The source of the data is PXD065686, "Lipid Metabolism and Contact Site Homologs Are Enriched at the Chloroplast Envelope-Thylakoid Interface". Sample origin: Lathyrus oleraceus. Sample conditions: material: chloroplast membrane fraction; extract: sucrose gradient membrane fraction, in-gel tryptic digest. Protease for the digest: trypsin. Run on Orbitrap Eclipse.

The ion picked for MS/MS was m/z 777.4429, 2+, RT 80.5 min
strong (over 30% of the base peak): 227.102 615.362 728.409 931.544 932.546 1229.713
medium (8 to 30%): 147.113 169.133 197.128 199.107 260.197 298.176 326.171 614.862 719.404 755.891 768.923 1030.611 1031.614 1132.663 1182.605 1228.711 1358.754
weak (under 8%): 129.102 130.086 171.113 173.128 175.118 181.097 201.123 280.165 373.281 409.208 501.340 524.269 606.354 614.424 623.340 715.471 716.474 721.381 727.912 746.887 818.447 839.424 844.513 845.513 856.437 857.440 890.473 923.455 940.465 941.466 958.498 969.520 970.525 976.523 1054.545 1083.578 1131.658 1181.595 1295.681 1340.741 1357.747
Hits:
* VPEPTVSETIQILK (0.99)
Modified residues: none
Molecular formula: C70H120N16O23
Calculated mass: 1552.8712 Da
Bond coverage: 13 of 13
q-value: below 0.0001
Organism: Pisum sativum
Measured neutral mass: 1552.871 Da
Fragment assignments: [(147.113, "y1"), (260.197, "y2"), (373.281, "y3"), (501.340, "y4"), (614.424, "y5"), (715.471, "y6"), (844.513, "y7"), (931.544, "y8"), (1030.611, "y9"), (1131.658, "y10"), (1228.711, "y11"), (614.862, "y11++"), (1357.747, "y12"), (727.912, "y13++"), (197.128, "b2"), (326.171, "b3"), (524.269, "b5"), (623.340, "b6"), (940.465, "b9"), (1181.595, "b11"), (129.102, "y1-H2O"), (130.086, "y1-NH3"), (606.354, "y11-NH3++"), (1340.741, "y12-NH3"), (169.133, "a2"), (298.176, "a3"), (768.923, "prec-NH3++")]